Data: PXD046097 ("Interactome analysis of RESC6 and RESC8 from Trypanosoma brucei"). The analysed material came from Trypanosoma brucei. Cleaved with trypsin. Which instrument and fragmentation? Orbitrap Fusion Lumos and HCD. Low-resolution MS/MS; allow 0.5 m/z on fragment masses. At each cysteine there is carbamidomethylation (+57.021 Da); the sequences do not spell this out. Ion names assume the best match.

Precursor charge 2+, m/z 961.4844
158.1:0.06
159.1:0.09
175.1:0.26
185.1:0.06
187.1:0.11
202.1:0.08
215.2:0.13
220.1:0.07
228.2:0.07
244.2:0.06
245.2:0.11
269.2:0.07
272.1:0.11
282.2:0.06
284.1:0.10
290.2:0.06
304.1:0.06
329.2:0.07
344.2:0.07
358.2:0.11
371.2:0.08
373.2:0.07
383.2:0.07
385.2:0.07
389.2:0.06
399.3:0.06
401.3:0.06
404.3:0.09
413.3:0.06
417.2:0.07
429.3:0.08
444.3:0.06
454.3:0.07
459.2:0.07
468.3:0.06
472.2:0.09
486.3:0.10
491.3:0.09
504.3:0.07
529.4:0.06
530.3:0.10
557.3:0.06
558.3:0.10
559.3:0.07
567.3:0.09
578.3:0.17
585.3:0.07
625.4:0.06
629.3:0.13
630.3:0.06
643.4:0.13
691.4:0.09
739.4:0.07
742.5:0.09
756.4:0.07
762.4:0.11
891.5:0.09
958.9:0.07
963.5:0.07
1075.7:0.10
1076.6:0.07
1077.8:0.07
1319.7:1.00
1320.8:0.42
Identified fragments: 1319.7 (y12), 1320.8 (y12 M+1), 578.3 (y5), 215.2 (b2), 187.1 (a2), 762.4 (y7), 284.1 (b3-H2O), 486.3 (b5-H2O), 1075.7 (y10), 691.4 (y6), 491.3 (y4), 891.5 (y8), 404.3 (y3), 1076.6 (y10 M+1), 585.3 (b6-H2O), 417.2 (b4), 504.3 (b5), 529.4 (y10-H2O^2), 389.2 (a4), 244.2 (y2), 399.3 (b4-H2O)
Match: LTSDSVPFIAEALSSCPK [almost certain]
Elemental formula: C84H136N20O29S; Precursor error: +2.1 ppm; Bonds covered: 12 of 17; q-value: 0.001; Neutral mass: 1920.954 Da; Residues the ladder does not order: L1-T2, S3-D4, P7-F8, I9-A10, P17-K18